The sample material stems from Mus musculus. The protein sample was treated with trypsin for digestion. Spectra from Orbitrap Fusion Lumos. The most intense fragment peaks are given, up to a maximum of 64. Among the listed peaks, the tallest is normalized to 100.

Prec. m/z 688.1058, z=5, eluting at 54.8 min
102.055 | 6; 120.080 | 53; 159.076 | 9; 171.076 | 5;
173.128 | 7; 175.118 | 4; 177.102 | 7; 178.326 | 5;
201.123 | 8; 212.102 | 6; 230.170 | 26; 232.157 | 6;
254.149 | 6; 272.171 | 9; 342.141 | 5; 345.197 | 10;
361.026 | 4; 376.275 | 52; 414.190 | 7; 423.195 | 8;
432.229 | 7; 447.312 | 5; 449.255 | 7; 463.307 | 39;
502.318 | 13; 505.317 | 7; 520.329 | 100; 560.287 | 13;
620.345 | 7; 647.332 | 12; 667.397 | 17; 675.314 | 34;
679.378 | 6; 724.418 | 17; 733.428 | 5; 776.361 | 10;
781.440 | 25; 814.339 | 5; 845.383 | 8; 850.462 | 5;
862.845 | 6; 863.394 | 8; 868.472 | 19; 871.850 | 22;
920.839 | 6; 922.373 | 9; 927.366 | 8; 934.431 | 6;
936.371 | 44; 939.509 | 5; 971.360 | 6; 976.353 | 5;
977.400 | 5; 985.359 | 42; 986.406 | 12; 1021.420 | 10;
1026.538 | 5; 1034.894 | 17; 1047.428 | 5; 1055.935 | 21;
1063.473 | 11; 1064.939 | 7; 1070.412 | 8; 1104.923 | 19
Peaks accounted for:
376.275	y_1 +K[TMT6plex]
463.307	y_2 +S
232.157	y_2(2+)
520.329	y_3 +G
667.397	y_4 +F
724.418	y_5 +G
781.440	y_6 +G
868.472	y_7 +S
939.509	y_8 +A
1026.538	y_9 +S
345.197	b_1 +[TMT6plex]-D
432.229	b_2 +S
560.287	b_3 +Q
675.314	b_4 +D
776.361	b_5 +T
863.394	b_6 +S
934.431	b_7 +A
1063.473	b_8 +E
920.839	b_14(2+)
985.359	b_15(2+) +E
1034.894	b_16(2+) +V
1070.412	b_17(2+) +A
502.318	y_3-H2O
850.462	y_7-H2O
845.383	b_6-H2O
814.339	b_13-H3PO4(2+)
871.850	b_14-H3PO4(2+)
936.371	b_15-H3PO4(2+)
976.353	b_15-H2O(2+)
1021.420	b_17-H3PO4(2+)
1064.939	b_18-H3PO4(2+)
1104.923	b_18-H2O(2+)
159.076	int SA
173.128	int SL-CO
201.123	int SL
102.055	imm. E
120.080	imm. F
230.170	cleaved tag
Proposed sequence: [TMT6plex]-DSQDTSAEQS[Phospho]DHDDEVASLASASGGFGSK[TMT6plex]
Estimated confidence: near certain
Mods: a TMT 6/10/11-plex tag on the N-terminus, phosphorylation on S10 and a TMT 6/10/11-plex tag on K29 | Formula: C131[13C]8H217N36[15N]2O61P | Monoisotopic mass: 3435.4993 Da | Explained intensity: 79% | Cleavages seen: 21 of 28 | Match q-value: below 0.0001 | Taxon: Mus musculus | Order not shown by the fragments: Q9-D14, S18-A20